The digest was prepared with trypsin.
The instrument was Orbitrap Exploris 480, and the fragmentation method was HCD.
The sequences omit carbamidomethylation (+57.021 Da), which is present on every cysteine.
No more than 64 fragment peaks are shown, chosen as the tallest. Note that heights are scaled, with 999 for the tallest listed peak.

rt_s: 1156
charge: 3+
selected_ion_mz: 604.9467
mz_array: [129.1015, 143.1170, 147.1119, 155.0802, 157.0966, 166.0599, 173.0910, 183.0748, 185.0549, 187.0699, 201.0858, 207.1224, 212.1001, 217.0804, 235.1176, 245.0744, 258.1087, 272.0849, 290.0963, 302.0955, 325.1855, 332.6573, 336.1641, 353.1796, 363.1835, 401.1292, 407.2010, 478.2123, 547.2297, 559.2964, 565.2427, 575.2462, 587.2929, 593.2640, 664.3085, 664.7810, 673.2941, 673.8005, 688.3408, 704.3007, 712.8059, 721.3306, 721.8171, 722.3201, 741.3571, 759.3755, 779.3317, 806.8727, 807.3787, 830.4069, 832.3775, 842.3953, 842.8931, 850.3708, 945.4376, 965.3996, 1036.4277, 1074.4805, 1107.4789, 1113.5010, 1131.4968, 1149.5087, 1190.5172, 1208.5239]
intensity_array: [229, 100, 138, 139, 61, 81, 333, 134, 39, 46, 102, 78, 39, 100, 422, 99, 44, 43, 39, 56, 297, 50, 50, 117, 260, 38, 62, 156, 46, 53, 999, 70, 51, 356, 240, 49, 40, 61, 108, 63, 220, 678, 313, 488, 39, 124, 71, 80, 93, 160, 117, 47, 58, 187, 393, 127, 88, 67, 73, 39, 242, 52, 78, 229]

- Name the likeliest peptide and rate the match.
  1. EAGLPHTAADEGVSDSEK (firm)

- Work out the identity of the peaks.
  * 129.1015 = y1-H2O
* 147.1119 = y1
* 157.0966 = internal GV
* 173.0910 = a2
* 183.0748 = b2-H2O
* 187.0699 = internal AD
* 201.0858 = b2
* 207.1224 = internal PH-CO
* 217.0804 = internal SE
* 235.1176 = internal PH
* 245.0744 = internal DE
* 258.1087 = b3
* 272.0849 = internal SDS-H2O
* 290.0963 = internal SDS
* 302.0955 = internal DEG
* 332.6573 = y6^2+
* 336.1641 = internal PHT
* 353.1796 = b4-H2O
* 363.1835 = y3
* 407.2010 = internal PHTA
* 478.2123 = y4
* 547.2297 = y5-H2O
* 565.2427 = y5
* 587.2929 = b6-H2O
* 593.2640 = internal PHTAAD
* 664.3085 = y6
* 664.7810 = y13-NH3^2+
* 673.2941 = y13^2+
* 673.8005 = y13^2+ M+1
* 688.3408 = b7-H2O
* 704.3007 = y7-NH3
* 712.8059 = y14-H2O^2+
* 721.3306 = y7
* 721.8171 = y14^2+
* 722.3201 = y14^2+ M+1
* 759.3755 = b8-H2O
* 806.8727 = y16^2+
* 807.3787 = y16^2+ M+1
* 830.4069 = b9-H2O
* 842.3953 = y17^2+
* 842.8931 = y17^2+ M+1
* 850.3708 = y8
* 945.4376 = b10-H2O
* 965.3996 = y9
* 1036.4277 = y10
* 1074.4805 = b11-H2O
* 1107.4789 = y11
* 1131.4968 = b12-H2O
* 1149.5087 = b12
* 1190.5172 = y12-H2O
* 1208.5239 = y12

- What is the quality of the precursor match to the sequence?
  The m/z should be 604.9464 in theory, so the error is +0.5 ppm.

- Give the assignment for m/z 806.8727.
  mz=806.8727; ion=y16^2+; description=the last 16 residues (GLPHTAADEGVSDSEK), charge 2+

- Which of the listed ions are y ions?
  y1, y3, y4, y5, y6, y7, y8, y9, y10, y11, y12, y13, y14, y16 and y17.

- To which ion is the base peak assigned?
  Peak at m/z 565.2427, assigned y5: the last 5 residues (SDSEK), charge 1+.